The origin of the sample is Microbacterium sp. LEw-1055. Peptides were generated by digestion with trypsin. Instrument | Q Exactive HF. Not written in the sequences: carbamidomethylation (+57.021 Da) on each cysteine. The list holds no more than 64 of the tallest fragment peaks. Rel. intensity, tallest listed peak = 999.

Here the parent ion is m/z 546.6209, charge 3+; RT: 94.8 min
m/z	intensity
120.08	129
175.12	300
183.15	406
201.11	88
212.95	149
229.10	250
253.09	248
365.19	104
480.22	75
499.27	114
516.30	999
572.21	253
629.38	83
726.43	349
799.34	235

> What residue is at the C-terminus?
The residue is arginine (R).

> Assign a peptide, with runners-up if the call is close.
NLHDGFDLPLPMIR
Confidence: very high
Runners-up: none close

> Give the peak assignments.
120.08: immonium F
175.12: y1
201.11: internal-PM-28
229.10: internal-PM
253.09: internal-HD
365.19: b3
480.22: b4
499.27: y4-17
516.30: y4
629.38: y5
726.43: y6
799.34: b7

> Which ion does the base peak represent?
The identity of the m/z 516.30 peak is y4: the last 4 residues (PMIR), charge 1+.

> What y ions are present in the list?
y1, y4, y5 and y6.

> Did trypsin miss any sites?
Zero missed sites.

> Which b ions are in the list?
b3, b4 and b7.